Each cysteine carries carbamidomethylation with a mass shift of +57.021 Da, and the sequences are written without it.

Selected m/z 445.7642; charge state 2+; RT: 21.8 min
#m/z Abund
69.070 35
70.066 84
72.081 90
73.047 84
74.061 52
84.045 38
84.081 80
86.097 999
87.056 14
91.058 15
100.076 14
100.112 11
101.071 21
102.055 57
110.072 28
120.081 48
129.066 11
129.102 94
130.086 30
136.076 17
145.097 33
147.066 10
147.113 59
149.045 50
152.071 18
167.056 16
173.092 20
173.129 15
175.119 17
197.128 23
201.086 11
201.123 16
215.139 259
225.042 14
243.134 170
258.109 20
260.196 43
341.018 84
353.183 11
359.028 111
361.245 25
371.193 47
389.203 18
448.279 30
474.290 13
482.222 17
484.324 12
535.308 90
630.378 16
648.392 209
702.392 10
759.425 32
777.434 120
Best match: IELSSTLK
P(correct): 99%
PTMs: none; Molecular formula: C39H71N9O14; Precursor error: +2.0 ppm; Bond coverage: 7 of 7; Residues the ladder does not order: none
Assigned peaks:
- imm. T, 74.061
- imm. E-H2O, 84.045
- imm. K-NH3, 84.081
- imm. L/I, 86.097
- imm. E, 102.055
- y1-H2O, 129.102
- y1-NH3, 130.086
- y1, 147.113
- int. LS-CO, 173.129
- int. LS, 201.123
- a2, 215.139
- b2, 243.134
- y2, 260.196
- y3, 361.245
- int. LSST, 389.203
- y4, 448.279
- y5, 535.308
- y6-H2O, 630.378
- y6, 648.392
- y7-H2O, 759.425
- y7, 777.434

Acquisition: Organisms in this study: Anaerostipes caccae and Pseudoramibacter alactolyticus. Conditions of this sample: material: cells; time: mid-exponential phase. The sample was digested using trypsin. Fragment spectra were generated by HCD and measured on Q Exactive.